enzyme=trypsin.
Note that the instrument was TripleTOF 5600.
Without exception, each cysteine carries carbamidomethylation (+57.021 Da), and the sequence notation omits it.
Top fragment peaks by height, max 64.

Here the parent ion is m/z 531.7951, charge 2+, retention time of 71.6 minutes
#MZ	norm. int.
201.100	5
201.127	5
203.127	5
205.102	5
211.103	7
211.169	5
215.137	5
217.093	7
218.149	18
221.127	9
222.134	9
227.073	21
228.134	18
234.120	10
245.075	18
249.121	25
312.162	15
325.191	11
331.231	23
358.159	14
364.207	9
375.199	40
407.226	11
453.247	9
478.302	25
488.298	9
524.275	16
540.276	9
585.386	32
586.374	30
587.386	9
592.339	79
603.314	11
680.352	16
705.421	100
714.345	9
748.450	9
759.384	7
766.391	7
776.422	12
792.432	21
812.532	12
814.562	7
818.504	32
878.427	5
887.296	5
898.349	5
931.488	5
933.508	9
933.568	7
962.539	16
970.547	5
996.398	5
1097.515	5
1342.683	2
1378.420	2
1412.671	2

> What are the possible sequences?
EDILNFLAK
Match confidence: very strong

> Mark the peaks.
201.127 = y2-NH3; 218.149 = y2; 245.075 = b2; 331.231 = y3; 358.159 = b3; 375.199 = internal LNF; 478.302 = y4; 592.339 = y5; 705.421 = y6; 714.345 = b6-H2O; 818.504 = y7

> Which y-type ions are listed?
y2, y3, y4, y5, y6 and y7.

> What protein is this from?
Dihydrolipoamide acetyltransferase component of pyruvate dehydrogenase complex (A0A8C7VFL8), residues 268 to 276 (not unique: other genes encoding it, 8).